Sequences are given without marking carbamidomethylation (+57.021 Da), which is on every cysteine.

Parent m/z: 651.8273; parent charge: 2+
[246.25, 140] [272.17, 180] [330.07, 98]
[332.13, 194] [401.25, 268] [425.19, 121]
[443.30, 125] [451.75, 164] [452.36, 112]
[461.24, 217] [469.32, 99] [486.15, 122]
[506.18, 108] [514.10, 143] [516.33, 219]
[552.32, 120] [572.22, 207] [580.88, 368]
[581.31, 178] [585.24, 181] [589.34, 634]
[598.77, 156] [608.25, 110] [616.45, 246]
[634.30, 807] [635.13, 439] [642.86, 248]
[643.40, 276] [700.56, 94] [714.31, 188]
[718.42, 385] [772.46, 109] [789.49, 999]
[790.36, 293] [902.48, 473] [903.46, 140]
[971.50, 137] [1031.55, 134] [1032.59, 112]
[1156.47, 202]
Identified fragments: 272.17 b3, 332.13 y3, 401.25 b4, 451.75 y8^2, 461.24 y4, 516.33 y9^2, 580.88 y10^2, 585.24 b6, 589.34 y5, 616.45 y11^2, 642.86 precursor-H2O^2, 714.31 b7, 718.42 y6, 789.49 y7, 790.36 y7 M+1, 902.48 y8, 903.46 y8 M+1, 971.50 b9, 1031.55 y9, 1032.59 y9 M+1, 1156.47 b11
Best match: AAEELAEKENAK
How sure: secure
Theoretical neutral mass: 1301.6463 Da
Precursor mass error: -4.8 ppm
Explained intensity: 63%
Backbone bonds with an ion: 10 of 11
Organism: Prymnesium parvum
Observed mass: 1301.640 Da
Order not fixed by the main ion series: N10-A11

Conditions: The biological material was derived from Prymnesium parvum. Recorded for this sample: strain: 12B1; material: lyophilized cell pellet; extract: tryptic peptides (urea/SDS lysate). The proteins had been digested by trypsin. Instrument used: Orbitrap Fusion. Fragmentation used: CID. Fragments were measured at unit resolution, so match them within 0.5 m/z.